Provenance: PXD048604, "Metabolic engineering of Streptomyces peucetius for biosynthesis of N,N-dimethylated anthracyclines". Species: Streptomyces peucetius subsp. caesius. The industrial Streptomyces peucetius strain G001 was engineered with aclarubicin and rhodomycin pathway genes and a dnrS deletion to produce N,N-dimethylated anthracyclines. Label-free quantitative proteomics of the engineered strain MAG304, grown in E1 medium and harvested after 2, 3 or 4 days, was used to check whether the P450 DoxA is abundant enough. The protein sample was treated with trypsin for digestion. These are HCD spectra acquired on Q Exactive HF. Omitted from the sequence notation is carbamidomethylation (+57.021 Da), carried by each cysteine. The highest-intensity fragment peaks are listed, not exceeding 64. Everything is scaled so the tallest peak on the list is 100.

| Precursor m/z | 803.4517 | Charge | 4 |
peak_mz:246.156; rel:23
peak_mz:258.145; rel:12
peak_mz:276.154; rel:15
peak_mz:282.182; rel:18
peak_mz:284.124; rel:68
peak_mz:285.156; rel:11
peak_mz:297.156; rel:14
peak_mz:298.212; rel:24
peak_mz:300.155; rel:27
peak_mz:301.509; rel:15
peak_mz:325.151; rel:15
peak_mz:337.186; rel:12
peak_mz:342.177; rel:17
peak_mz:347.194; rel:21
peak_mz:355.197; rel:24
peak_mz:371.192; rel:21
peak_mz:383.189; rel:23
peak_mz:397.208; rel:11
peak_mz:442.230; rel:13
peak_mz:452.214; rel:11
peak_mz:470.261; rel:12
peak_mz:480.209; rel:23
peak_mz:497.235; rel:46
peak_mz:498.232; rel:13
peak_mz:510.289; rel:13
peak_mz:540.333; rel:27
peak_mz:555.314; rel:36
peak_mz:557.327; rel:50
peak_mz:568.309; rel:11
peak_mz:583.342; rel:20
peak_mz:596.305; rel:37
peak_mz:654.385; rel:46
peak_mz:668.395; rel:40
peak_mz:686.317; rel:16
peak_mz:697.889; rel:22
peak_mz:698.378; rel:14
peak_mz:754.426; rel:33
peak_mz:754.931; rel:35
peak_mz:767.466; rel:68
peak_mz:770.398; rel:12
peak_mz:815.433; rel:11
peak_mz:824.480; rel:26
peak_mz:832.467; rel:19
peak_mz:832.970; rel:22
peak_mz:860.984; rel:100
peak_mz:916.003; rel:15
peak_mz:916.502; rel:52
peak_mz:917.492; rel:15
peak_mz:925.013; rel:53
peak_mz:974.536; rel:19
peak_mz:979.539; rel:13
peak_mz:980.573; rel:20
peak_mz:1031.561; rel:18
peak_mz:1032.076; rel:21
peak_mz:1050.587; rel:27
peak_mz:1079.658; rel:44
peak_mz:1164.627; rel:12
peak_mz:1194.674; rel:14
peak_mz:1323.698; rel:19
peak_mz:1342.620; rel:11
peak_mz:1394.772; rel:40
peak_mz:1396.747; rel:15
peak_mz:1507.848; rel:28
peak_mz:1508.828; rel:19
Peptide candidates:
1. LALAGELVPDAVNVQGGVIAEDVRPGLPLAEK (very high, 99%)
Modified residues: none; Chemical formula: C143H240N38O45; Theoretical neutral mass: 3209.7660 Da; Error: +3.6 ppm; Backbone bonds with an ion: 20 of 31; Protein's organism: Streptomyces peucetius; Precursor neutral mass: 3209.778 Da; Residues the ladder does not order: L1-L3, A4-E6, P9-D10, G17-V18, A20-E21, P25-L27, P28-L29, E31-K32
Peak identities:
- 258.145: y2-H2O+
- 276.154: y2+
- 282.182: int. PLA
- 284.124: int. PDA
- 285.156: int. AVN
- 298.212: b3+
- 300.155: int. GEL
- 342.177: int. NVQ
- 347.194: y3+
- 371.192: int. LAGE
- 383.189: int. VPDA
- 497.235: int. PDAVN
- 540.333: y10++
- 555.314: b6+
- 557.327: y5+
- 596.305: int. PDAVNV
- 668.395: b7+
- 697.889: y13++
- 754.426: y14++
- 754.931: y14++ isotope
- 767.466: b8+
- 815.433: y24+++
- 824.480: y8+
- 832.467: y16++
- 832.970: y16++ isotope
- 860.984: y17++
- 916.003: y18-H2O++
- 916.502: y18-NH3++
- 925.013: y18++
- 974.536: y19++
- 979.539: b10+
- 980.573: y9+
- 1031.561: y20++
- 1050.587: b11+
- 1079.658: y10+
- 1194.674: y11+
- 1394.772: y13+
- 1507.848: y14+